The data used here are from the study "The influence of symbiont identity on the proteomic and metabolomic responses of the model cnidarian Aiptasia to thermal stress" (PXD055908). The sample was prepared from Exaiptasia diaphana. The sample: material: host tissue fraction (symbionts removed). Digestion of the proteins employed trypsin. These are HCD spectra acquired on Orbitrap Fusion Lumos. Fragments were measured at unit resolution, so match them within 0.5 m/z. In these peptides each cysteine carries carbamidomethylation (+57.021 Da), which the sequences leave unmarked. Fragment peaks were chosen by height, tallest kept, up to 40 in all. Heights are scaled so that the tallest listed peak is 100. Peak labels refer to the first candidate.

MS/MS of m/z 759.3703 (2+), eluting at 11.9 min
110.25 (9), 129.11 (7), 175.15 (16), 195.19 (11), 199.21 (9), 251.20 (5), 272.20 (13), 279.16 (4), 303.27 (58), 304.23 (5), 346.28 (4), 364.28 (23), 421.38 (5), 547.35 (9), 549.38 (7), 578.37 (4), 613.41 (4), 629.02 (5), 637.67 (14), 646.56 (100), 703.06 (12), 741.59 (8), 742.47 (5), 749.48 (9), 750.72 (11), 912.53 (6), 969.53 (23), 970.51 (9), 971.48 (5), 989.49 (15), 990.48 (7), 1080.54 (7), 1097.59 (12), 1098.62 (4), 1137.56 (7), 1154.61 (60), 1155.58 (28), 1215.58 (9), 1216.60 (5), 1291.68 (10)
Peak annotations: y1 (175.15) | y2 (303.27) | y4 (547.35) | y6 (749.48) | y7 (912.53) | y8 (969.53) | y9 (1097.59) | y10 (1154.61) | y11 (1291.68) | y11²⁺ (646.56) | y12²⁺ (703.06) | b3 (364.28) | b4 (421.38) | b5 (549.38) | b9 (971.48) | b11 (1215.58) | y9-NH3 (1080.54) | y10-NH3 (1137.56) | b3-H2O (346.28) | a2 (199.21) | parent-H2O²⁺ (750.72) | immonium H (110.25) | y8+i (970.51) | y9+i (1098.62) | y10+i (1155.58) | b11+i (1216.60)
Best hit: IIHGQGYSDEDKR 0.99
Modified residues: none
Theoretical neutral mass: 1516.7270 Da
Share of listed intensity explained: 81%
Bonds covered: 10 of 12
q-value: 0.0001
From protein: Guanine nucleotide-binding protein subunit alpha (A0A913Y0F6)
Order taken from the database: S8-D9, E10-D11